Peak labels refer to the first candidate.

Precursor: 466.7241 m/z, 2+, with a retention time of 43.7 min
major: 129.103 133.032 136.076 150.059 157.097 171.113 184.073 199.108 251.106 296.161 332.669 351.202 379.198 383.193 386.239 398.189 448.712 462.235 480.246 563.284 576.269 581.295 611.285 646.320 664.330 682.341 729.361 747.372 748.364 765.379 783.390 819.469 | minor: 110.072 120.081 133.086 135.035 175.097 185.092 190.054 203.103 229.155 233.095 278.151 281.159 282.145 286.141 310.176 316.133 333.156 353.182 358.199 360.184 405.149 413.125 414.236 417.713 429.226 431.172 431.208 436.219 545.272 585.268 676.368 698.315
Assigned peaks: 150.059 is y1, 171.113 is a2, 199.108 is b2, 233.095 is y2-H2O, 251.106 is y2, 278.151 is internal PPT-H2O, 282.145 is internal PSP, 286.141 is b3, 296.161 is internal PPT, 379.198 is internal PSPP, 383.193 is b4, 462.235 is b5-H2O, 480.246 is b5, 563.284 is b6-H2O, 581.295 is b6, 664.330 is b7-H2O, 682.341 is b7, 765.379 is b8-H2O, 783.390 is b8
Peptide: TPSPPTTTM
Est. probability: 0.65
Competing matches: PSPPTTTMT (confidence 0.30)
More than one peptide fits the precursor and some of the fragments.
Measured neutral mass: 931.434 Da

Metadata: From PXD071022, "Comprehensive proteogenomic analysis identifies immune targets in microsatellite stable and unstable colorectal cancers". Sample: Homo sapiens. Experimental condition: material: primary tumor tissue (colon); clinical group: mucinous adenocarcinoma; extract: HLA class I peptides (W6/32 immunoprecipitation). Digestion: none; peptides measured without protease treatment. Recorded on Orbitrap Ascend.